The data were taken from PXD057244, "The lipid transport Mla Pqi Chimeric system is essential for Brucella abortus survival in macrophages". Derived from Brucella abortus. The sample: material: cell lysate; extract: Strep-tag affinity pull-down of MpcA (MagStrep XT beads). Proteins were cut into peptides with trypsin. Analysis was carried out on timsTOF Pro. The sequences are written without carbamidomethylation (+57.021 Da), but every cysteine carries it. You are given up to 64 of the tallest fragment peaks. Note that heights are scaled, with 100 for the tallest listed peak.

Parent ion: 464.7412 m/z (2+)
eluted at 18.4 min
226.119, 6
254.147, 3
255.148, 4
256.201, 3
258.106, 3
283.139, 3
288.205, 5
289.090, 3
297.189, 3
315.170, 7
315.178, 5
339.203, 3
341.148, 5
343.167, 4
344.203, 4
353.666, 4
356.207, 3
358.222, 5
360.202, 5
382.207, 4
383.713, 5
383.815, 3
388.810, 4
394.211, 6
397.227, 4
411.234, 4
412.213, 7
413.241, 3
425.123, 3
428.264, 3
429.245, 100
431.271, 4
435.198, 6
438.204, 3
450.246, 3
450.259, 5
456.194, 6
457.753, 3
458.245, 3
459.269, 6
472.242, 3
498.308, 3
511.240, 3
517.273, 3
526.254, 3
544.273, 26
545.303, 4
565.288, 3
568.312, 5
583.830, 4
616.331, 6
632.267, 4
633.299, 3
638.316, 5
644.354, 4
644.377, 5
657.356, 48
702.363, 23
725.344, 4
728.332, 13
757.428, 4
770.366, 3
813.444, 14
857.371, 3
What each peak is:
429.245 y4
544.273 y5
657.356 y6
813.444 y8
725.344 b7
411.234 y4-H2O
412.213 y4-NH3
226.119 int(PQ)
283.139 int(PQG)
341.148 int(DPQ)
Ranking:
1. N[Deamidated]GVLDPQGK, 0.99
Modifications: deamidation on N1; Molecular formula: C39H65N11O15; Theoretical neutral mass: 927.4662 Da; Share of listed intensity explained: 47%; Cleavages seen: 5 of 8; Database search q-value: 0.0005; Protein: Phosphoribosylformylglycinamidine synthase subunit PurS (purS, Q57DR4); Protein positions: 12-20; Taxon: Brucella abortus; Order not fixed by the main ion series: G2-V3, P6-Q7, G8-K9